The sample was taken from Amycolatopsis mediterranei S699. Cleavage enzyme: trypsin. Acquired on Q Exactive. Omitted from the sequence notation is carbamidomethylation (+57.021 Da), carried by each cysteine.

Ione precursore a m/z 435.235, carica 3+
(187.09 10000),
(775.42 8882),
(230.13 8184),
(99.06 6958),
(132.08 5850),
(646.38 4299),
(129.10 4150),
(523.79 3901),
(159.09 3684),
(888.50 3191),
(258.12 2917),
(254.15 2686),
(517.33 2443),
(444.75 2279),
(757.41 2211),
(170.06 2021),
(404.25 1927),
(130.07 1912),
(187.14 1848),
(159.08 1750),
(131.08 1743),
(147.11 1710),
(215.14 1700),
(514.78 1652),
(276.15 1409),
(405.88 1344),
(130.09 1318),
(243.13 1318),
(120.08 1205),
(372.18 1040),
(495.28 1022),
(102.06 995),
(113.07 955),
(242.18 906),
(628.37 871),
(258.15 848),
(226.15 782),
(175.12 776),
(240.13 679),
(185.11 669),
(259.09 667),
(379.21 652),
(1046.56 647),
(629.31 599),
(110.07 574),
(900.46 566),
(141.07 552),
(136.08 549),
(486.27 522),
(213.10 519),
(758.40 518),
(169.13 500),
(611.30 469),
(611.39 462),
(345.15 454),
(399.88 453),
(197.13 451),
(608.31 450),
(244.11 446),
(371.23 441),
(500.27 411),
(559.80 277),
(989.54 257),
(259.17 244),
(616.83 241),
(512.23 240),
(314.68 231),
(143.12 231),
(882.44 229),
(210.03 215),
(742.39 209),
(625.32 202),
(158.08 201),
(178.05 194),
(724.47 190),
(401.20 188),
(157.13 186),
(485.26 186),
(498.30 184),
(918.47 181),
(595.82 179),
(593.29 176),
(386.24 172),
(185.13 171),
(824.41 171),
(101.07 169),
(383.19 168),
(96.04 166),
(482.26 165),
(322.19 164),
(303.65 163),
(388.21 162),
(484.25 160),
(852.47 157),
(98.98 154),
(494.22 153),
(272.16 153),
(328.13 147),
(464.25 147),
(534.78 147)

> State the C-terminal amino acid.
Lysine (K)

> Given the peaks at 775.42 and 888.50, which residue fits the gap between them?
The gap equals 113.08 and corresponds to leucine or isoleucine (L/I), which has a residue mass of 113.08.

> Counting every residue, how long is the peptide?
Peptide length = 11 residues.

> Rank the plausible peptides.
AWGTIEELKEK, confident

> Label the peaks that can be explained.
{"102.06": "immonium E", "129.10": "y1-H2O", "130.09": "y1-NH3", "131.08": "int(GT-CO)", "141.07": "int(GT-H2O)", "147.11": "y1", "159.08": "int(GT)", "159.09": "immonium W", "187.14": "int(TI-CO)", "197.13": "int(TI-H2O)", "215.14": "int(TI)", "230.13": "a2", "242.18": "int(LK)", "243.13": "int(IE)", "244.11": "int(WG)", "254.15": "int(GTI-H2O)", "258.12": "b2", "258.15": "y2-H2O", "259.09": "int(EE)", "259.17": "y4 2+", "272.16": "int(GTI)", "276.15": "y2", "314.68": "y5-H2O 2+", "345.15": "int(WGT)", "371.23": "int(ELK)", "372.18": "int(IEE)", "379.21": "y6-H2O 2+", "386.24": "y3-H2O", "388.21": "y6 2+", "401.20": "int(GTIE)", "404.25": "y3", "444.75": "y7 2+", "485.26": "int(IEEL)", "486.27": "y8-H2O 2+", "495.28": "y8 2+", "500.27": "int(EELK)", "517.33": "y4", "523.79": "y9 2+", "608.31": "y10-NH3 2+", "616.83": "y10 2+", "628.37": "y5-H2O", "646.38": "y5", "757.41": "y6-H2O", "775.42": "y6", "882.44": "b8-H2O", "888.50": "y7", "989.54": "y8", "1046.56": "y9"}

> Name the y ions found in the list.
y1, y2, y3, y4, y5, y6, y7, y8, y9 and y10.

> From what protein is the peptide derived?
Small ribosomal subunit protein bS1 (rpsA, A0A9R0UBF5), residues 119 to 129.